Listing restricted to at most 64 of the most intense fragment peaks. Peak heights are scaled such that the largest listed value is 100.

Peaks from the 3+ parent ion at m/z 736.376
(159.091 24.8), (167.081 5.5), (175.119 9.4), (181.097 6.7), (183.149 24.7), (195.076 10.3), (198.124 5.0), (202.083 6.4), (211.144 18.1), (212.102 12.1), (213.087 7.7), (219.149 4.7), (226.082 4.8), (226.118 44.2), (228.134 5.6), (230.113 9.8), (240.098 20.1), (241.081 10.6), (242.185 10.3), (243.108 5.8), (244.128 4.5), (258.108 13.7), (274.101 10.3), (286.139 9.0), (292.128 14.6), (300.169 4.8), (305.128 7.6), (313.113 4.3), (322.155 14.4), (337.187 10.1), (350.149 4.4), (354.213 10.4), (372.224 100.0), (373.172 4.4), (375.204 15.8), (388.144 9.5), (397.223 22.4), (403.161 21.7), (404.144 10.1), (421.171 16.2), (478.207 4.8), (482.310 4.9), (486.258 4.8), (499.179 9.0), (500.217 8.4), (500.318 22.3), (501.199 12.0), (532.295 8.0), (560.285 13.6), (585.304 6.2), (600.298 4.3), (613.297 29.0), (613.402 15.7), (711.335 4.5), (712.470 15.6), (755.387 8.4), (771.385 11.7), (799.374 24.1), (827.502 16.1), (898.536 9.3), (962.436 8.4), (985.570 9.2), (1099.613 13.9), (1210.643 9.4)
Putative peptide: QEYPLWYQNSADVLKPQK
Match confidence: 99%
Elemental formula: C102H151N25O30
Share of listed intensity explained: 80%
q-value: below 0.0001
Source protein: Acetolactate synthase (ilvB, A0A0B6ALG4)
Species: Priestia megaterium
Observed mass: 2206.106 Da
Interpreted peaks: 159.09 [imm(W)]; 183.15 [internal-PL-CO]; 198.12 [internal-PQ-CO]; 202.08 [internal-NS]; 211.14 [internal-PL]; 226.12 [internal-PQ]; 230.11 [a2]; 240.10 [b2-H2O]; 241.08 [b2-NH3]; 242.19 [internal-LK]; 243.11 [internal-QN]; 258.11 [b2]; 274.10 [internal-SAD]; 286.14 [internal-ADV]; 292.13 [internal-YQ]; 300.17 [internal-LW]; 322.16 [internal-WY-CO]; 350.15 [internal-WY]; 354.21 [y3-H2O]; 372.22 [y3]; 373.17 [internal-SADV]; 388.14 [internal-NSAD]; 397.22 [internal-PLW]; 403.16 [b3-H2O]; 404.14 [b3-NH3]; 421.17 [b3]; 478.21 [internal-WYQ]; 482.31 [y4-H2O]; 500.22 [b4-H2O]; 500.32 [y4]; 501.20 [b4-NH3]; 560.29 [internal-YPLW]; 613.30 [b5-H2O]; 613.40 [y5]; 712.47 [y6]; 799.37 [b6-H2O]; 827.50 [y7]; 898.54 [y8]; 962.44 [b7-H2O]; 985.57 [y9]; 1099.61 [y10]; 1210.64 [y11-NH3]

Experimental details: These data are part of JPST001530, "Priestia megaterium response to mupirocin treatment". Species: Priestia megaterium NBRC 15308 = ATCC 14581. The sample: strain: NBRC 15308 (ATCC 14581). The peptides come from proteins digested with trypsin. The mass spectrometer used for acquisition was Q Exactive.